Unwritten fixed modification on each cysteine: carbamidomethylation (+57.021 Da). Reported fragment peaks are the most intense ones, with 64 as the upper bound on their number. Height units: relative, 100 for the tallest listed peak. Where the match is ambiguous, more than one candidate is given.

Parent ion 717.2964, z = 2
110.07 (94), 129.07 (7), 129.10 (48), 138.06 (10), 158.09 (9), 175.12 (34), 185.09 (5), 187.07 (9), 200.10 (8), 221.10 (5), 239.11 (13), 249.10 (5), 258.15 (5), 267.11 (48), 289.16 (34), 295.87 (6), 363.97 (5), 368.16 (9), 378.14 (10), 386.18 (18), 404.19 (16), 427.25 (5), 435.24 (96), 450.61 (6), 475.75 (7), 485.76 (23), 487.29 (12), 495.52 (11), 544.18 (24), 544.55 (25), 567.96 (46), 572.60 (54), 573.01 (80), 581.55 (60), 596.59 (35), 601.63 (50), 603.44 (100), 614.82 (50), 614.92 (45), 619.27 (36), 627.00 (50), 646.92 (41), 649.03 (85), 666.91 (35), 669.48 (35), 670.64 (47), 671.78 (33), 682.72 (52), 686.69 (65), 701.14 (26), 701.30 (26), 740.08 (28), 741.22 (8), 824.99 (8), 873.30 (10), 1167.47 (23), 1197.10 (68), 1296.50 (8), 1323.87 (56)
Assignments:
* 435.24 = y3+
* 110.07 = H immonium
* 267.11 = b2+
* 175.12 = y1+
* 1167.47 = y9+
* 239.11 = a2+
* 378.14 = b6++
* 158.09 = y1-NH3+
* 368.16 = a3+
* 1296.50 = y10+
* 249.10 = b2-H2O+
Likeliest peptide: HEEETEEDPYR 98%
Mods: none
Calculated monoisotopic mass: 1432.5743 Da
Precursor error: +2.8 ppm
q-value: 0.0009
Observed mass: 1432.578 Da

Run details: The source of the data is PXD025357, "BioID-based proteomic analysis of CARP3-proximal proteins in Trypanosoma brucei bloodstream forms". Sampled organism(s): Trypanosoma brucei. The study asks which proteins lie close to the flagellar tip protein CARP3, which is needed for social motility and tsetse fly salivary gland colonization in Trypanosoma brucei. The sample: material: cells; time: bloodstream form. Digestion protease: trypsin. MS used: Q Exactive. The peak lists were processed by MaxQuant, which moves fragments of known charge to their 1+ m/z.